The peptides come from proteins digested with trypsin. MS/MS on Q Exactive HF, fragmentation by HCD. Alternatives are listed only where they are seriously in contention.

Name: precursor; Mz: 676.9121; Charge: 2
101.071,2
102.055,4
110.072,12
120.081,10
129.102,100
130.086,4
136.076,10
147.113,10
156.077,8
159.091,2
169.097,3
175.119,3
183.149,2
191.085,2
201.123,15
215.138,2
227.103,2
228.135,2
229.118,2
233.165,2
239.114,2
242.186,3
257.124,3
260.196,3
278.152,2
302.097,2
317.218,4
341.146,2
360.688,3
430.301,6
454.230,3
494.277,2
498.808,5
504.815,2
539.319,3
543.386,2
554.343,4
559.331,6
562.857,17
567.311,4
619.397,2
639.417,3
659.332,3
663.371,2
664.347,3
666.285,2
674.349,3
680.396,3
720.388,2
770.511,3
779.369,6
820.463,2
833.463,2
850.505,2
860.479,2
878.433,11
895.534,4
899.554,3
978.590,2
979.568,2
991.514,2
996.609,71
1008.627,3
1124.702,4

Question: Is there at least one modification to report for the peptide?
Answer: No modifications to list.

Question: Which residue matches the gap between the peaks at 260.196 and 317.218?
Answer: The gap comes to 57.022. The residue that fits is glycine (G), residue mass 57.021.

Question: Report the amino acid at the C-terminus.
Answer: Lysine [K].

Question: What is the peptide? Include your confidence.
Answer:
1. DIKPENLLLGLK 99%

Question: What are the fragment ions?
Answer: 102.055 immonium E, 129.102 y1-18, 130.086 y1-17, 147.113 y1, 201.123 a2, 229.118 b2, 242.186 y2-18, 260.196 y2, 317.218 y3, 341.146 internal-PEN, 430.301 y4, 454.230 internal-PENL, 498.808 y9^2, 543.386 y5, 554.343 y10-17^2, 562.857 y10^2, 567.311 internal-PENLL, 619.397 y11^2, 680.396 internal-PENLLL, 770.511 y7, 899.554 y8, 978.590 y9-18, 996.609 y9, 1124.702 y10

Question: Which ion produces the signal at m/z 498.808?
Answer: The peak at m/z 498.808 belongs to y9^2, i.e. the last 9 residues (PENLLLGLK), charge 2+.

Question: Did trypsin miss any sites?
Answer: The peptide contains none.

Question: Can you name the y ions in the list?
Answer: y1, y2, y3, y4, y5, y7, y8, y9, y10 and y11.